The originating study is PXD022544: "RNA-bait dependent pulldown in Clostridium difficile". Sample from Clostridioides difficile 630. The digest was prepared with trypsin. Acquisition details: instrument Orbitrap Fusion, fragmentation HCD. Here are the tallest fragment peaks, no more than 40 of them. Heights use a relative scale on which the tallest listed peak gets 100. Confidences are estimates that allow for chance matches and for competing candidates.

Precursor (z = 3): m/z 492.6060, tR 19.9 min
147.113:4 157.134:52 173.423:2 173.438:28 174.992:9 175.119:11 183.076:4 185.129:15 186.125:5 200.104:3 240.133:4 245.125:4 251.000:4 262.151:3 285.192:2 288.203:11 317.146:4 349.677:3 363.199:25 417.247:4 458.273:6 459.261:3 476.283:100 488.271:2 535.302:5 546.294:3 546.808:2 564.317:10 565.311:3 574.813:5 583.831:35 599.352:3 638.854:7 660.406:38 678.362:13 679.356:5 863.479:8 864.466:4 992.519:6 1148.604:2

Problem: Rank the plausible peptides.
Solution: AQKGVEGKNFEIR 0.99

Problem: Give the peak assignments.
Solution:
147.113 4 none
157.134 52 none
173.423 2 none
173.438 28 none
174.992 9 none
175.119 11 y1
183.076 4 b2-NH3
185.129 15 none
186.125 5 none
200.104 3 b2
240.133 4 none
245.125 4 none
251.000 4 none
262.151 3 none
285.192 2 none
288.203 11 y2
317.146 4 none
349.677 3 none
363.199 25 none
417.247 4 y3
458.273 6 none
459.261 3 none
476.283 100 none
488.271 2 none
535.302 5 none
546.294 3 y9^2
546.808 2 none
564.317 10 y4
565.311 3 none
574.813 5 y10^2
583.831 35 none
599.352 3 none
638.854 7 y11^2
660.406 38 none
678.362 13 y5
679.356 5 none
863.479 8 y7
864.466 4 none
992.519 6 y8
1148.604 2 y10